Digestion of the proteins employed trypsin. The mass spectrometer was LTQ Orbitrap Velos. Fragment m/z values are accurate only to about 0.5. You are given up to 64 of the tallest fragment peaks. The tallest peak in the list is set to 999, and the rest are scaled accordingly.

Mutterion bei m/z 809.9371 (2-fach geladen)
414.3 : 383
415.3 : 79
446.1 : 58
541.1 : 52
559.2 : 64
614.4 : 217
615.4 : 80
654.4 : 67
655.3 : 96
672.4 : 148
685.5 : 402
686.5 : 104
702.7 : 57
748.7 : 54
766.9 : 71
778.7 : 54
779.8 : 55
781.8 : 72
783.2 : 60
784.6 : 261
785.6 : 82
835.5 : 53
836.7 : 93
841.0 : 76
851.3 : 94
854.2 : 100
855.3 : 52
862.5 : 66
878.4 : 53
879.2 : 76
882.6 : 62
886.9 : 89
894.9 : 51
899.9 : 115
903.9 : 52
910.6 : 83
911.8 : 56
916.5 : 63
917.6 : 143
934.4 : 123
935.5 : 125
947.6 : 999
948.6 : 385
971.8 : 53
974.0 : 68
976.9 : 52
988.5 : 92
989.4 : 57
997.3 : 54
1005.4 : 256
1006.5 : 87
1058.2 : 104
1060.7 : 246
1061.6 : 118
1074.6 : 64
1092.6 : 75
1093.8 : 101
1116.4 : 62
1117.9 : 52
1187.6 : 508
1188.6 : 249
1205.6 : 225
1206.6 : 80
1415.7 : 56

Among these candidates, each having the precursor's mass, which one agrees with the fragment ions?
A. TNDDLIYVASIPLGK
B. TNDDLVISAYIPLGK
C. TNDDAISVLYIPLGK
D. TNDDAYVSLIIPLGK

Answer A: TNDDLIYVASIPLGK.

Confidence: high
Peak annotations:
414.3 y4
415.3 y4 M+1
446.1 b4
541.1 b5-H2O
559.2 b5
614.4 y6
615.4 y6 M+1
654.4 b6-H2O
655.3 b6-NH3
672.4 b6
685.5 y7
686.5 y7 M+1
784.6 y8
785.6 y8 M+1
835.5 b7
916.5 b8-H2O
934.4 b8
947.6 y9
948.6 y9 M+1
988.5 b9-NH3
989.4 b9-NH3 M+1
1005.4 b9
1006.5 b9 M+1
1060.7 y10
1061.6 y10 M+1
1074.6 b10-H2O
1092.6 b10
1187.6 b11-H2O
1205.6 b11
1206.6 b11 M+1
1415.7 b13